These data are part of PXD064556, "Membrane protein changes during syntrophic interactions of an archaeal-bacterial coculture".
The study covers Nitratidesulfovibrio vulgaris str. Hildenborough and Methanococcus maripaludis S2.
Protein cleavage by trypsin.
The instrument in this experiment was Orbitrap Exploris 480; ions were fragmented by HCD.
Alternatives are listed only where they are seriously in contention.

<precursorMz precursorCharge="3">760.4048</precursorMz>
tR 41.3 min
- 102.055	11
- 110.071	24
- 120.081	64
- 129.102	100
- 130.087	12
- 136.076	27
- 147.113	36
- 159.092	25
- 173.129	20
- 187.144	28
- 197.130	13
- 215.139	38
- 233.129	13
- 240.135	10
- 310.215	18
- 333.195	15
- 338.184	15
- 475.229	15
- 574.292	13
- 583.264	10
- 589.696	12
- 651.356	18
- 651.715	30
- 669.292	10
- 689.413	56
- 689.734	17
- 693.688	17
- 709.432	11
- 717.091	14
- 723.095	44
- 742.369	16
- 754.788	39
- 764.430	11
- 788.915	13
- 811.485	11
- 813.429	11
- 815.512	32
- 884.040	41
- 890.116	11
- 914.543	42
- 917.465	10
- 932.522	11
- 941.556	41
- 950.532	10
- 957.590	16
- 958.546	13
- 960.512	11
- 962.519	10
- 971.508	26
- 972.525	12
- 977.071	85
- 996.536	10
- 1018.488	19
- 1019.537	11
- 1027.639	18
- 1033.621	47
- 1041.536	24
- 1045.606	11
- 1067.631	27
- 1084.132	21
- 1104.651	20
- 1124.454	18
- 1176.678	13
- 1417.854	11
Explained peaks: 129.102: y1-H2O | 914.543: y8 | 147.113: y1 | 136.076: imm. Y | 971.508: y16^2 | 159.092: imm. W | 110.071: imm. H | 173.129: a2 | 1124.454: b9 | 1027.639: y9 | 333.195: y2 | 338.184: b3 | 130.087: y1-NH3 | 102.055: imm. E | 962.519: y16-H2O^2 | 669.292: b6 | 917.465: b16^2
Top hit: SIHSEDYYEKLGAIINIWK, 0.90
Modifications: none
Formula: C106H159N25O31
Theoretical neutral mass: 2278.1634 Da
Cleavages seen: 8 of 18
From protein: HEAT repeat protein (MMP1033, Q6LYF8)
Taxon: Methanococcus maripaludis
Order not fixed by the main ion series: S1-H3, S4-D6, Y7-E9, G12-N16
Probably co-isolated: LTIADHLVSLLFIERLNGKK (3+), giving 215.139: b2 | 764.430: b7 | 950.532: b9 | 957.590: y8 | 1417.854: y12